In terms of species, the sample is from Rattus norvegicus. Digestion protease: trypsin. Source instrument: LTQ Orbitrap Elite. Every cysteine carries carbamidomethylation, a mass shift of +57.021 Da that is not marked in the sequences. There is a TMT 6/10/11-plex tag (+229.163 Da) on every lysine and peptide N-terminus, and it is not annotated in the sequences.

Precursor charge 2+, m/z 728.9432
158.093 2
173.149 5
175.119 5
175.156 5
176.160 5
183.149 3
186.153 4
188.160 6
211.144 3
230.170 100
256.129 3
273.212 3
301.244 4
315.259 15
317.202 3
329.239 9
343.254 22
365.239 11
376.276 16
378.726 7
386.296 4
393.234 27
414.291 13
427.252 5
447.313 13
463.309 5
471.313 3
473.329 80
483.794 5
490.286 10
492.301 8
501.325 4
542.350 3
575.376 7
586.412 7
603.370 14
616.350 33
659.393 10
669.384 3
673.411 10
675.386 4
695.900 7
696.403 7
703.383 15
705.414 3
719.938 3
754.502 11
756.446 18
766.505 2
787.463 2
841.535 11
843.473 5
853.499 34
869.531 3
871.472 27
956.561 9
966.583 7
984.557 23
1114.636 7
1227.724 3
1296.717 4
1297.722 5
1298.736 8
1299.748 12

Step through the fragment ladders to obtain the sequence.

The neutral mass calculated from the precursor m/z 728.9432 and charge 2+ is 1455.872 Da.

y ions: C-terminus first, starting mass water plus a proton (19.018):
y1 376.276: +357.258 = K(+229.16)
y2 473.329: +97.053 = P
y3 586.412: +113.083 = L/I
y5 754.502: +168.090 = a gap that could be A + P
y6 841.535: +87.033 = S
y7 956.561: +115.026 = D
y9 1114.636: +158.075 = a gap that could be A + S, or G + T
Gap between the last y ion and the whole peptide (MH+): 342.24 = L/I with the terminal +229.16

We read the b series from the N-terminus, starting from a proton (1.007):
b1 343.254: +342.247 = L/I with the terminal +229.16
b2 414.291: +71.037 = A
b3 501.325: +87.034 = S
b4 616.350: +115.025 = D
b5 703.383: +87.033 = S
b7 871.472: +168.089 = a gap that could be A + P
b8 984.557: +113.085 = L/I
Last b -> MH+ - H2O (whole peptide): 454.31 = a gap that could be K(+229.16) + P

Sequence with mass gaps: LASDS[gap 168.089]LPK. Leu and Ile weigh the same, so both are written L.

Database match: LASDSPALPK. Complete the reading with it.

168.089 = PA (calculated 168.090)
The peptide's calculated mass is 1455.870 Da.

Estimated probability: 99%
Ions assigned:
376.276  y1
473.329  y2
586.412  y3
754.502  y5
841.535  y6
956.561  y7
1114.636  y9
343.254  b1
414.291  b2
501.325  b3
616.350  b4
703.383  b5
871.472  b7
984.557  b8
315.259  a1
386.296  a2
675.386  a5
843.473  a7
719.938  precursor-H2O++
183.149  int. LP-CO
211.144  int. LP
256.129  int. SPA
230.170  whole tag